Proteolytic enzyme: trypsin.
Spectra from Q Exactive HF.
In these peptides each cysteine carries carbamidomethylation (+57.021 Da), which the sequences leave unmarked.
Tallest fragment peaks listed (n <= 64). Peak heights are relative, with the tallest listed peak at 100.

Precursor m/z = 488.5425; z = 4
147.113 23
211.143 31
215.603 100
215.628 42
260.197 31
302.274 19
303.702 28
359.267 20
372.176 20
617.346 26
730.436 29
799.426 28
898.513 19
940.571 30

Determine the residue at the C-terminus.
Lysine (K)

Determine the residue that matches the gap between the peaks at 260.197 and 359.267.
Difference 99.070, in line with valine (V) (residue mass 99.068).

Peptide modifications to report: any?
No modifications to list.

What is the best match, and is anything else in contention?
KISNIQDVLPLLEEVLK, probability 99%

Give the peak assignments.
260.20 y(2)
211.14 int. LP
940.57 y(8)
730.44 y(6)
799.43 b(7)
617.35 y(5)
147.11 y(1)
372.18 int. LEE
359.27 y(3)
898.51 b(8)

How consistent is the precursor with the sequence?
The calculated m/z comes out at 488.5423, for an error of +0.4 ppm.

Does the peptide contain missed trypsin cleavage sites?
1, on the C-terminal side of K1.

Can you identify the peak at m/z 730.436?
The peak at m/z 730.436 belongs to y(6), i.e. the last 6 residues (LEEVLK), charge 1+.